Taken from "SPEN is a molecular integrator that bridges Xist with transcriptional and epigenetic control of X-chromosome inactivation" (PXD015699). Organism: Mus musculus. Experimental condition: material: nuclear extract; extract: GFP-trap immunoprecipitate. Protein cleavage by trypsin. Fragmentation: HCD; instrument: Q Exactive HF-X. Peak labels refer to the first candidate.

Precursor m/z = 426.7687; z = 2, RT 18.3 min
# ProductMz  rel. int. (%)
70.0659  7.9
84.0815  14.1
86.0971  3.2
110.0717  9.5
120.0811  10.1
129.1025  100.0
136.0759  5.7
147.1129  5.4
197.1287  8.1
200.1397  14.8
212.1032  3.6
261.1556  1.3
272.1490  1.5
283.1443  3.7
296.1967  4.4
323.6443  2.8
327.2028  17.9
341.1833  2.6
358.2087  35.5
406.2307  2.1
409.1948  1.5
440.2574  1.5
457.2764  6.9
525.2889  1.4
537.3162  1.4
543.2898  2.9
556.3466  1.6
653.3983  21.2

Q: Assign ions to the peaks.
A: y1 +K at 147.1129, y2 +N at 261.1556, y3 +P at 358.2087, y4 +V at 457.2764, y5 +V at 556.3466, y6 +P at 653.3983, y6++ at 327.2028, b2 +AK at 200.1397, y1-H2O at 129.1025, y3-NH3 at 341.1833, int PVV at 296.1967, imm. P at 70.0659, imm. K-NH3 at 84.0815

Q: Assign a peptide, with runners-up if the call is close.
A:
1. AKPVVPNK (99%)

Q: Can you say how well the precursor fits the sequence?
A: Theory gives m/z 426.7687; the error is then 0.0 ppm.